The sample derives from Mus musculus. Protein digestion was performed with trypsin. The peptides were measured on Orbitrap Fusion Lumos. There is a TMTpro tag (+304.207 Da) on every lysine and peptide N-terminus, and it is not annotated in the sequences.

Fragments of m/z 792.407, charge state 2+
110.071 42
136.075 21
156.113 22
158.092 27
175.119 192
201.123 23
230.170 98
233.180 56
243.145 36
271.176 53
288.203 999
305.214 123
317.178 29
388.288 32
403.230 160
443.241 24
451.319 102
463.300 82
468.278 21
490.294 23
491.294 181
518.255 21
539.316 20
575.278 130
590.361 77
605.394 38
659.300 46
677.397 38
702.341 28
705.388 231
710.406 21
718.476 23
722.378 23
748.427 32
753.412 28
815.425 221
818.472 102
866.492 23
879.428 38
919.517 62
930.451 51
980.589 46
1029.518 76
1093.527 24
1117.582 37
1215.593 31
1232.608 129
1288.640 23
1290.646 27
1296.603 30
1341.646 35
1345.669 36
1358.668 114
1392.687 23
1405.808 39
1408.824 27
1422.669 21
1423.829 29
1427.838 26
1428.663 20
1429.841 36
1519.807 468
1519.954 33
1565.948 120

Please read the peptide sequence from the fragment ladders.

Precursor m/z = 792.407, charge = 2+, neutral mass = 1582.799 Da.

y-ion series, C-terminus onward, starting at 19.018 (water plus a proton):
y1 175.119: +156.101 = R
y2 288.203: +113.084 = L/I
y3 403.230: +115.027 = D
y4 518.255: +115.025 = D
y 879.428: +361.173 = an open gap
y 1093.527: +214.099 = a gap (could be D + V, in either order)
Last y ion to MH+: 490.28 = W with the terminal +304.21

b ladder from the N-terminus, baseline proton = 1.007:
b1 491.294: +490.287 = W with the terminal +304.21
b2 590.361: +99.067 = V
b3 705.388: +115.027 = D
b4 818.472: +113.084 = L/I
b5 919.517: +101.045 = T
b 1296.603: +377.086 = an open gap
Step from the final b ion to the whole peptide (MH+ - H2O): 269.19 = a gap (could be L/I + R, in either order)

Across the two ladders, b 919.517 to the complement of y 518.255: 147.04 = M(+15.99)

The peptide assignment is WVDLTM(ox)DDIR, for which the calculated mass is 1582.799 Da. The masses do not tell L from I, so that choice is not read from the ladders.

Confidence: 99%
Peak annotations:
y1-NH3	158.09
y1	175.12
y2-NH3	271.18
y2	288.20
tag ion	305.21
y3	403.23
a1	463.30
b1	491.29
y4	518.26
b2	590.36
a3	677.40
y6-CH4SO	702.34
b3	705.39
y7-CH4SO	815.43
b4	818.47
y7	879.43
b5	919.52
y8-CH4SO	930.45
y9-CH4SO	1029.52
y9	1093.53
b7-CH4SO	1117.58
b8-CH4SO	1232.61
b8	1296.60